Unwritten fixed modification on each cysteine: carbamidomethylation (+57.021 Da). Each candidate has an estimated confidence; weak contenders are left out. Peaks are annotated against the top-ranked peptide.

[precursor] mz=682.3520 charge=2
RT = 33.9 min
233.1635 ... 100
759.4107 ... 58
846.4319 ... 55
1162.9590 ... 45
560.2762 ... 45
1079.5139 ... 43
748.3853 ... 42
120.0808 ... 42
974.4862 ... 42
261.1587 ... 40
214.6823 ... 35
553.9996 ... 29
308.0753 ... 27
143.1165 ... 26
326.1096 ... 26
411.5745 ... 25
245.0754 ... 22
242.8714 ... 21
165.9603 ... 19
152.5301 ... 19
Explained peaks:
ion	m/z
y7	759.41
y8	846.43
y9	974.49
b2	261.16
a2	233.16
immonium F	120.08
Assignment: FLEQSGLQQSAR
Estimated confidence: 0.90
Modified residues: none
Chemical formula: C58H94N18O20
Precursor mass error: +0.2 ppm
Explained intensity: 44%
Cleavages seen: 4 of 11
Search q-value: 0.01
Protein: Protein kinase domain-containing protein (GSPATT00016621001, A0DFJ1)
Residues: 11-22
Neutral mass: 1362.689 Da
Order not shown by the fragments: F1-L2, G6-R12

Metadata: organism=Paramecium tetraurelia. Proteolytic enzyme: trypsin. Instrument | timsTOF Pro 2.